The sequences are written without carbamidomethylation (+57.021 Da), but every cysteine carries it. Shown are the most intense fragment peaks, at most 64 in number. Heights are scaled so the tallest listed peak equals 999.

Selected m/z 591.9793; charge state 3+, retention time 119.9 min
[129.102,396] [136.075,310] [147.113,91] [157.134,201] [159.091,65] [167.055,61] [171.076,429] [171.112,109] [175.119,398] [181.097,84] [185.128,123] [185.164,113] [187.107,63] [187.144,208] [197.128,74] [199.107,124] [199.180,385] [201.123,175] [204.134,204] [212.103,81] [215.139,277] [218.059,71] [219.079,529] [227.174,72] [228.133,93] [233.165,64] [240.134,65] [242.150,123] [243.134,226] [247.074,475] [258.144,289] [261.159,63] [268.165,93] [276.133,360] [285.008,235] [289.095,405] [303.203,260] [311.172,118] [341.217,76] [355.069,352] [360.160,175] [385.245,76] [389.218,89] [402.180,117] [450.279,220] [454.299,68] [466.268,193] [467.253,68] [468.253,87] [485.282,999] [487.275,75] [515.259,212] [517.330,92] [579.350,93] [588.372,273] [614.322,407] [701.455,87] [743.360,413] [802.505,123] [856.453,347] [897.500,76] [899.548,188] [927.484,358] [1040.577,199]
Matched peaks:
175.119,y1
219.079,a2
247.074,b2
311.172,int. PNV
341.217,int. QVL
360.160,b3
389.218,int. LFQ
468.253,y4-NH3
485.282,y4
614.322,y5
743.360,y6
856.453,y7
927.484,y8
1040.577,y9
Proposed peptide: DMLFQVLALEEPNVR
Est. probability: 99%
Modifications: none
Theoretical neutral mass: 1772.9131 Da
Intensity explained: 36%
Cleavages seen: 9 of 14
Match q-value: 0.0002
From protein: Sepiapterin reductase (SPR, P35270)
Location: 178-192
Measured neutral mass: 1772.916 Da

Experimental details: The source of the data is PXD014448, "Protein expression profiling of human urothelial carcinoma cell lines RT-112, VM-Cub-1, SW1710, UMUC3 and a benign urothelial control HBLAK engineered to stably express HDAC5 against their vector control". Sample organism: Homo sapiens. The study examines how stable lentiviral overexpression of HDAC5 changes the proteome of four urothelial carcinoma cell lines (RT112, VM-Cub-1, SW1710, UM-UC-3), each compared with its vector-only control. A benign immortalized urothelial cell line (HBLAK) with vector only was included as a non-cancerous reference. Recorded for this sample: strain: VM-CUB-1; material: cultured cells; genotype: HDAC5 overexpression (lentiviral); health: urothelial carcinoma; medium: DMEM GlutaMAX with 10% fetal calf serum. Protease: trypsin. Mass spectrometer: Q Exactive. Fragmentation method: HCD.